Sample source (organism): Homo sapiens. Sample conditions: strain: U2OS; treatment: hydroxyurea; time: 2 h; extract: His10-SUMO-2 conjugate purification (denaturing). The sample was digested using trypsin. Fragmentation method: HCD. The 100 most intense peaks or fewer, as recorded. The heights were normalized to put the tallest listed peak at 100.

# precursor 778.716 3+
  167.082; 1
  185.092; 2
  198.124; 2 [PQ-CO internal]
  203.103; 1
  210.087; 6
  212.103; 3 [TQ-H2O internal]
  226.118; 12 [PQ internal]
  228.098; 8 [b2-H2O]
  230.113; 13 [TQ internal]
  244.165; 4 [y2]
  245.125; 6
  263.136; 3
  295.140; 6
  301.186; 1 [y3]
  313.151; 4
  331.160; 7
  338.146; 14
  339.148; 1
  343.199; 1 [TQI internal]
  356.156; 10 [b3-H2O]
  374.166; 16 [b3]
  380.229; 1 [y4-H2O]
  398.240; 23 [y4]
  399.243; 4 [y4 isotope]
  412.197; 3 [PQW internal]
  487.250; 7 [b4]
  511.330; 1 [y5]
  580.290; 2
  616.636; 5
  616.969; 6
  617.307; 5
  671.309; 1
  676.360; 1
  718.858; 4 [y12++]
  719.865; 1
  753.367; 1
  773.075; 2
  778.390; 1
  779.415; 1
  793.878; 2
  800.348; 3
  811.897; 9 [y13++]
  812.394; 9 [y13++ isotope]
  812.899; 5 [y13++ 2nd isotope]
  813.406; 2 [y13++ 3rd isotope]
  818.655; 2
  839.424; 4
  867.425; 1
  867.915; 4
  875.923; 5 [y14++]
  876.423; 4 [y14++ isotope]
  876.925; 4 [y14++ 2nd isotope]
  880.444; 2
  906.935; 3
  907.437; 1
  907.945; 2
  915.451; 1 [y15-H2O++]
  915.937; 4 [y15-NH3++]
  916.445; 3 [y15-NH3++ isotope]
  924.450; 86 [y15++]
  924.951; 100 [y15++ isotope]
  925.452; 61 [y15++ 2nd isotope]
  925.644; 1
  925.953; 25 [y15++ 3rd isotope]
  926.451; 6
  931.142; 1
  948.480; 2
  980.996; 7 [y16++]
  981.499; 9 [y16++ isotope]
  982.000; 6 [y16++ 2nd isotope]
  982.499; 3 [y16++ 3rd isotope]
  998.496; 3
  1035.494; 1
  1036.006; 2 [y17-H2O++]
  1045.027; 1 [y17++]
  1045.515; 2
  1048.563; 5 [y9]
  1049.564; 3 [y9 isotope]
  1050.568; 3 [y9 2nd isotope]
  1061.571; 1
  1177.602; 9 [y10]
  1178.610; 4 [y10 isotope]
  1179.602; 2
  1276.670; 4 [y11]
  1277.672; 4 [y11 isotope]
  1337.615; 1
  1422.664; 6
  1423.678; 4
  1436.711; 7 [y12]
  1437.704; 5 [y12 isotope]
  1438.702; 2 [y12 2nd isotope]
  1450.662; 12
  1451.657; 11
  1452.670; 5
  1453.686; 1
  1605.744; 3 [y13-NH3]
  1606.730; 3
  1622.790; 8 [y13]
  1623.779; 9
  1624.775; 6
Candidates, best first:
1) [+43.0058]-TTQIPQWC[+57.0215]VEYMRSLPGPK	high
PTMs: carbamylation on the N-terminus and carbamidomethylation on C8 | Formula: C103H160N28O30S2 | Explained intensity: 75% | Source protein: ATP-dependent RNA helicase DHX15 (DHX15, O43143) | Location: 167-185 | Order not shown by the fragments: T1-T2, Y11-S14, P18-K19